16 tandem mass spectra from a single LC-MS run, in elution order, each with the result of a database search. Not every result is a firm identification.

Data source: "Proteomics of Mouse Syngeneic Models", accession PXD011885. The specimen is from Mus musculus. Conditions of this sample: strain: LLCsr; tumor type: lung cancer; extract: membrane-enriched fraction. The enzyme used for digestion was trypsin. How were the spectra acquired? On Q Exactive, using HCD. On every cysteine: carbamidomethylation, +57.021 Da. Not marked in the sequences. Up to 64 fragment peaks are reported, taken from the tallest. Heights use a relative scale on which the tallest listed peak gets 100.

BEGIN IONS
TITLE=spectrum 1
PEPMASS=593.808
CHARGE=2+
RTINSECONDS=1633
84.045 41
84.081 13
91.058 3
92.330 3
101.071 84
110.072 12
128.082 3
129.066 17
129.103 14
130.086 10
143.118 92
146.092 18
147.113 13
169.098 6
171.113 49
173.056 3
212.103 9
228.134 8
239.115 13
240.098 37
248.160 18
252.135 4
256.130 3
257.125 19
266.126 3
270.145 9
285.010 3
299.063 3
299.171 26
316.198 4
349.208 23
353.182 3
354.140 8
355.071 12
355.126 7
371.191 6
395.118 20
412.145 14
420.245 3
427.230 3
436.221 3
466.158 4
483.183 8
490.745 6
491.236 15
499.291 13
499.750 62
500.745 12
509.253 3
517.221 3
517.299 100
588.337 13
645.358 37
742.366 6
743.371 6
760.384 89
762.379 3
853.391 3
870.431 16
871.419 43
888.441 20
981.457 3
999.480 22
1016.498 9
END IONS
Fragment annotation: 147.113: y1 | 248.160: y2 | 349.208: y3 | 420.245: y4 | 517.299: y5 | 588.337: y6 | 645.358: y7 | 760.384: y8 | 888.441: y9 | 1016.498: y10 | 171.113: b2 | 299.171: b3 | 427.230: b4 | 129.103: y1-H2O | 130.086: y1-NH3 | 499.291: y5-H2O | 870.431: y9-H2O | 871.419: y9-NH3 | 999.480: y10-NH3 | 499.750: y10-H2O++ | 143.118: a2 | 129.066: GA internal | 169.098: AP internal | 173.056: N[+0.9840]G internal | 228.134: VQ internal | 252.135: PAT-H2O internal | 257.125: QQ internal | 270.145: PAT internal | 371.191: PATT internal | 84.045: Imm-Q-NH3 | 84.081: Imm-K-NH3 | 101.071: Imm-Q
Peptide call: AVQQN[+0.9840]GAPATTK
Conf.: very strong, 99%
Cleavages seen: 10 of 11

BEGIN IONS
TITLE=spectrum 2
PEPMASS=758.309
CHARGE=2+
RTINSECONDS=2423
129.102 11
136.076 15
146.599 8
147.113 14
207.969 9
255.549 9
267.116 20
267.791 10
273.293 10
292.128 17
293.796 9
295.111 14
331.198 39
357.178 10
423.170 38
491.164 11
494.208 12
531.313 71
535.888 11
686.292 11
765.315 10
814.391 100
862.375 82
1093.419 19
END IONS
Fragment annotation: 147.113: y1 | 765.315: y6 | 862.375: y7 | 295.111: b2 | 423.170: b3 | 494.208: b4 | 129.102: y1-H2O | 267.116: a2 | 292.128: YQ internal | 136.076: Imm-Y
Peptide call: MYQACPTQDCNK
Conf.: very strong, 99%
Cleavages seen: 6 of 11 | Specificity: one end was not made by the enzyme

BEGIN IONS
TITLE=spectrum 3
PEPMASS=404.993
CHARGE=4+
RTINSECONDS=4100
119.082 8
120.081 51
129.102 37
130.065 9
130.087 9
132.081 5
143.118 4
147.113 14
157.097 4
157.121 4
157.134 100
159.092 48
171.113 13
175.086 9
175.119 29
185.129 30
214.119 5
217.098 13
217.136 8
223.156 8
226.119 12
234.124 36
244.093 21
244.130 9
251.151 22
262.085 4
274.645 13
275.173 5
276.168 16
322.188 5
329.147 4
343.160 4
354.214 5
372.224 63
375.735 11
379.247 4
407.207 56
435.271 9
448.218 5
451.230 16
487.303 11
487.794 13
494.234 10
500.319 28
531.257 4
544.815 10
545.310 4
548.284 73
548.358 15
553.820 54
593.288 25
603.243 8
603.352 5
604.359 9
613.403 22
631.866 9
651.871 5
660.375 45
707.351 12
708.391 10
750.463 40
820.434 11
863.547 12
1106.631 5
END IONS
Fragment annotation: 147.113: y1 | 275.173: y3 | 372.224: y4 | 500.319: y5 | 613.403: y6 | 750.463: y7 | 375.735: y7++ | 863.547: y8 | 1106.631: y10 | 553.820: y10++ | 603.352: y11++ | 631.866: y12++ | 660.375: y13++ | 185.129: b2 | 129.102: y1-H2O | 130.087: y1-NH3 | 354.214: y4-H2O | 487.794: y9-NH3++ | 544.815: y10-H2O++ | 545.310: y10-NH3++ | 157.134: a2 | 143.118: LG-CO internal | 157.097: GV internal | 171.113: LG internal | 214.119: GGV internal | 223.156: IH-CO internal | 226.119: PGA internal | 244.093: DQ internal | 251.151: IH internal | 329.147: GGVD internal | 343.160: VDQ internal | 379.247: HIK internal | 494.234: DQIH internal
Peptide call: AILGGVDQIHIKPGAK
Conf.: very strong, 99%
Cleavages seen: 12 of 15 | Specificity: one end was not made by the enzyme

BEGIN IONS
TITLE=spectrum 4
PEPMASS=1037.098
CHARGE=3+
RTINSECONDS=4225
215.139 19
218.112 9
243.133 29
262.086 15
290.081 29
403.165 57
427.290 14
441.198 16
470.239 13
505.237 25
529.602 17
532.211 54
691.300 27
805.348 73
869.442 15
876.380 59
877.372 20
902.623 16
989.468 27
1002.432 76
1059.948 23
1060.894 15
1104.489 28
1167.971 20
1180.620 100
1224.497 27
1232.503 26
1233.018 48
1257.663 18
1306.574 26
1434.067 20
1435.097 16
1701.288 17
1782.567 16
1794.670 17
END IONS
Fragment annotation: 505.237: y5 | 691.300: y7 | 805.348: y8 | 876.380: y9 | 989.468: y10 | 1104.489: y11 | 1002.432: y20++ | 1059.948: y21++ | 1167.971: y23++ | 1232.503: y24++ | 243.133: b2 | 403.165: b3 | 532.211: b4 | 215.139: a2 | 262.086: EC-CO internal | 290.081: EC internal
Peptide call: LECELESEDPDKGGNESDDLANGETGGDR at M+1
Conf.: moderate, 70%

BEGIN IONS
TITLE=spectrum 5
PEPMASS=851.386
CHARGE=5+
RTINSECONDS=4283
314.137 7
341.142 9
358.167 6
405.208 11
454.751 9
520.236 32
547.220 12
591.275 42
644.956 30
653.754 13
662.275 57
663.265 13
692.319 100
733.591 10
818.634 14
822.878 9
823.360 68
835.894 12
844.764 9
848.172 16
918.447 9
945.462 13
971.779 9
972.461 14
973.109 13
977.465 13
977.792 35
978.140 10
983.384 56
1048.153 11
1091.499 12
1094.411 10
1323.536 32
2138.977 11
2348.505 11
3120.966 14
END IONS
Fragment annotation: 405.208: y3 | 520.236: y4 | 591.275: y5 | 692.319: y6 | 823.360: y7 | 983.384: y8 | 1323.536: y11 | 662.275: y11++ | 977.465: b26+++ | 1048.153: b28+++ | 1094.411: y9-NH3 | 547.220: y9-H2O++ | 653.754: y11-NH3++ | 918.447: b17-NH3++ | 314.137: PSE internal | 977.792: b26+++ isotope
Peptide call: KPSELNGEASKSQEMVHLVNKEPSET[+79.9663]PDQCMTADETR
Conf.: very weak, 15%
Other possibilities: KPSELNGEASKSQEMVHLVNKEPS[+79.9663]ETPDQCMTADETR [very weak, 15%]; KPS[+79.9663]ELNGEASKSQEMVHLVNKEPSETPDQCMTADETR [very weak, 10%]; KPSELNGEASKS[+79.9663]QEMVHLVNKEPSETPDQCMTADETR [very weak, 10%]

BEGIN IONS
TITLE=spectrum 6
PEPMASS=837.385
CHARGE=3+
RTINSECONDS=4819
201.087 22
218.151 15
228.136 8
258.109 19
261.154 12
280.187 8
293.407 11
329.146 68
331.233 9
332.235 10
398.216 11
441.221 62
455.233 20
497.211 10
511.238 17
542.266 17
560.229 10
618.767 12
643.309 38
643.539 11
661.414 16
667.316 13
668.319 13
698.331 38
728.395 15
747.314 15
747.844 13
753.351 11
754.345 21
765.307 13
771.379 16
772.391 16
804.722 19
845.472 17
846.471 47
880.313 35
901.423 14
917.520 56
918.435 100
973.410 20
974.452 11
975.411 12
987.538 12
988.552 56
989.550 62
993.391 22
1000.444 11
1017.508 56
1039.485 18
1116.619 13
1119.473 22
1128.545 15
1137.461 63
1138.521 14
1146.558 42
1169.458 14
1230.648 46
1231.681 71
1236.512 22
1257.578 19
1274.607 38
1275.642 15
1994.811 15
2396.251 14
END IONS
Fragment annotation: 261.154: y2 | 398.216: y3 | 455.233: y4 | 542.266: y5 | 643.309: y6 | 771.379: y7 | 918.435: y8 | 1017.508: y9 | 1146.558: y10 | 1274.607: y11 | 765.307: b6 | 880.313: b7 | 993.391: b8 | 497.211: b8++ | 1137.461: b10 | 1236.512: b11 | 618.767: b11++ | 747.314: b13++ | 753.351: y7-H2O | 754.345: y7-NH3 | 901.423: y8-NH3 | 1128.545: y10-H2O | 1257.578: y11-NH3 | 441.221: b4-H3PO4 | 667.316: b6-H3PO4 | 975.411: b8-H2O | 1039.485: b10-H3PO4 | 560.229: b10-H2O++ | 698.331: b13-H3PO4++ | 804.722: precursor-H3PO4+++ | 258.109: QE internal
Peptide call: RSQS[+79.9663]PEDLSGVQEVFQTSGHNK
Conf.: strong, 85%
Other possibilities: RS[+79.9663]QSPEDLSGVQEVFQTSGHNK [very weak, 10%]
Cleavages seen: 14 of 21

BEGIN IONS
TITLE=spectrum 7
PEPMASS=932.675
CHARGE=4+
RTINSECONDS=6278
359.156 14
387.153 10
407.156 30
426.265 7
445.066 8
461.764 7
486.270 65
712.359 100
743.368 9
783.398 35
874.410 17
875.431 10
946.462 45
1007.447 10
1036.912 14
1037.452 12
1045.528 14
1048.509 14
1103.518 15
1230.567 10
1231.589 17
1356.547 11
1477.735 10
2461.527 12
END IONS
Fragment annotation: 486.270: y4 | 712.359: y6 | 783.398: y7 | 946.462: y8 | 1045.528: y9 | 874.410: y14++ | 407.156: b4 | 1007.447: b10-H2O | 1037.452: b19-H2O++
Peptide call: DAGYITSPGYPQDYPSHQNCEWIVYAPEPNQK at M+3
Conf.: weak, 55%

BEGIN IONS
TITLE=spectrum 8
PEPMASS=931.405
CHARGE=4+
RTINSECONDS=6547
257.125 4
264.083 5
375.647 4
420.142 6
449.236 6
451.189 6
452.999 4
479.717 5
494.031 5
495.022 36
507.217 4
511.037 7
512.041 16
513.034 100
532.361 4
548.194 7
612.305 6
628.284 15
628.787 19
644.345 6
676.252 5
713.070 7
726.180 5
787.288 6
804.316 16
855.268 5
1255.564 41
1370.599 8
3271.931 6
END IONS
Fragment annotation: 449.236: y3 | 612.305: y4 | 1255.564: y10 | 628.284: y10++ | 1370.599: y11 | 420.142: b3 | 548.194: b4 | 676.252: b5 | 804.316: b6 | 787.288: b6-NH3 | 264.083: a2 | 628.787: y10++ isotope
Peptide call: CMQQQQPMLSTQDFNMAAEIDPMNSDVYHHR
Conf.: strong, 90%
Cleavages seen: 8 of 30 | Specificity: one end was not made by the enzyme

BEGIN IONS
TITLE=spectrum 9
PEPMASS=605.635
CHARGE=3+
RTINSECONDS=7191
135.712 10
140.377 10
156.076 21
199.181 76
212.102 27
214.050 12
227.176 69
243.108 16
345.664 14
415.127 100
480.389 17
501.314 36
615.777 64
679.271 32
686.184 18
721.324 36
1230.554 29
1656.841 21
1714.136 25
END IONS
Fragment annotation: 156.076: y1 | 243.108: y2 | 679.271: y6 | 1230.554: y11 | 615.777: y11++ | 721.324: y13++ | 227.176: b2 | 199.181: a2 | 212.102: PN internal
Peptide call: LIFPNPFGHLSDSFSH
Conf.: strong, 90%
Cleavages seen: 6 of 15 | Specificity: one end was not made by the enzyme

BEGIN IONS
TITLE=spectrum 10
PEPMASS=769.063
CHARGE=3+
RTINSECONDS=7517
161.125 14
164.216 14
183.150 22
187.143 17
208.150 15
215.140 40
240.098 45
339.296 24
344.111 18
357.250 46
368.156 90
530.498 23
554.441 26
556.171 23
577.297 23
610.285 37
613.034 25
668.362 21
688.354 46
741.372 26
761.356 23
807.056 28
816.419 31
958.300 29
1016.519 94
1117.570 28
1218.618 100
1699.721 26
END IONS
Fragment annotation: 357.250: y3 | 688.354: y6 | 816.419: y7 | 1016.519: y9 | 1117.570: y10 | 1218.618: y11 | 741.372: b6 | 240.098: b2-H2O | 368.156: b3-H2O | 610.285: b5-H2O | 187.143: TI-CO internal | 215.140: TI internal
Peptide call: EQQLELMTITTSLQDESPLK at M+1
Conf.: strong, 90%
Cleavages seen: 7 of 19

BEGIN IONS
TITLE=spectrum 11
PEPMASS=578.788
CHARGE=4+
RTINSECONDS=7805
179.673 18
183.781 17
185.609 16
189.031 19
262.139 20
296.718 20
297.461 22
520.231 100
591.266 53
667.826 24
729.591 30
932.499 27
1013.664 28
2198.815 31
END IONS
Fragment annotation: 262.139: y2 | 520.231: y4 | 591.266: y5
Peptide call: KALQEAHQQTLDDLQAEEDK at M+2
Conf.: weak, 60%

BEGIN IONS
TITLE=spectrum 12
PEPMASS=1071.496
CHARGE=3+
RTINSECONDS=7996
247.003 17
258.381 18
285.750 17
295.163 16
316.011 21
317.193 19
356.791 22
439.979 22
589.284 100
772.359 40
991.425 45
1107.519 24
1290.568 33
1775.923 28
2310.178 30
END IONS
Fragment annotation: 589.284: y5 | 991.425: y9 | 1290.568: y12 | 772.359: y15++
Peptide call: DNPEEELVNTLGLEDPGVGEISEGEPEDTK at M+1
Conf.: weak, 55%

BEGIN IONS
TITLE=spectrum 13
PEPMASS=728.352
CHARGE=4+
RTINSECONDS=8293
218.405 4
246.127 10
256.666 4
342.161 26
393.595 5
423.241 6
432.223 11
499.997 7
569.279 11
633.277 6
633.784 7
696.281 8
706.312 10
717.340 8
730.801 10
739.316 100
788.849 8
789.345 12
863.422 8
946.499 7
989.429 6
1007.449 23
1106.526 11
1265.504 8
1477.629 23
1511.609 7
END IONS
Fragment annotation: 432.223: y3 | 569.279: y4 | 863.422: y6 | 633.277: y9++ | 1477.629: y11 | 739.316: y11++ | 788.849: y12++ | 706.312: b6 | 1007.449: b9 | 1106.526: b10 | 730.801: y11-NH3++ | 989.429: b9-H2O | 246.127: a2 | 633.784: y9++ isotope | 789.345: y12++ isotope
Peptide call: CLVGEFVSDVLLVPDNCQFFHQER at M+2
Conf.: strong, 90%
Cleavages seen: 9 of 23

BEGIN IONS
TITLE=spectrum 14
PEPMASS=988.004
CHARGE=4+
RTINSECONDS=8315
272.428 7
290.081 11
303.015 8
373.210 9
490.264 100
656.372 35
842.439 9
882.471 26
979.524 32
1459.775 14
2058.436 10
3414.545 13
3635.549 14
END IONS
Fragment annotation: 656.372: y6 | 882.471: y8 | 979.524: y9 | 490.264: y9++
Peptide call: YQLPIYCLSPPVNLLLEHTEEESLEPPEPTPSVR at M+2
Conf.: weak, 55%

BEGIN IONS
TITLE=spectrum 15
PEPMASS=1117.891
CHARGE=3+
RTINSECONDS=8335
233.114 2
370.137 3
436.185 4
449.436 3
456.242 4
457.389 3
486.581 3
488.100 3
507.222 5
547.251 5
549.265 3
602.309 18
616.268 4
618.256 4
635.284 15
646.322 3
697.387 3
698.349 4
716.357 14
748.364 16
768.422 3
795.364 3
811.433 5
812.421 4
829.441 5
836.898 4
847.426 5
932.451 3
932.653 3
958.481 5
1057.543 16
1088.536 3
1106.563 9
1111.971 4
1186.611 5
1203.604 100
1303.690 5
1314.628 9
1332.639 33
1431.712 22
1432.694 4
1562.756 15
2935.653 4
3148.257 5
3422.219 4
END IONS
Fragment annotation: 436.185: y3 | 507.222: y4 | 635.284: y5 | 748.364: y6 | 847.426: y7 | 1106.563: y10 | 1203.604: y11 | 602.309: y11++ | 1332.639: y12 | 1431.712: y13 | 1562.756: y14 | 716.357: b8 | 829.441: b9 | 958.481: b10 | 1057.543: b11 | 1303.690: b13 | 618.256: y5-NH3 | 1088.536: y10-H2O | 1314.628: y12-H2O | 698.349: b8-H2O | 811.433: b9-H2O | 812.421: b9-NH3 | 1186.611: b12-H2O | 456.242: PGTTV internal
Peptide call: TGTAASNLIEVFVDGQSVMVEPGTTVLQACEK
Conf.: strong, 90%
Cleavages seen: 15 of 31 | Specificity: one end was not made by the enzyme

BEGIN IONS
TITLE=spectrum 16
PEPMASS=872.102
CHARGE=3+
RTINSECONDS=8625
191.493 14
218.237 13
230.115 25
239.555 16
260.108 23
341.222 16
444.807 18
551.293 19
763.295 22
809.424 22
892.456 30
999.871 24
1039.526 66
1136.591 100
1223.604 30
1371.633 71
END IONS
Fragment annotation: 1039.526: y9 | 1136.591: y10 | 1223.604: y11 | 230.115: b2 | 809.424: y15-NH3++ | 260.108: QM internal
Peptide call: TQMGMTESLLNALSPSDSLEIFTK at M+1
Conf.: weak, 60%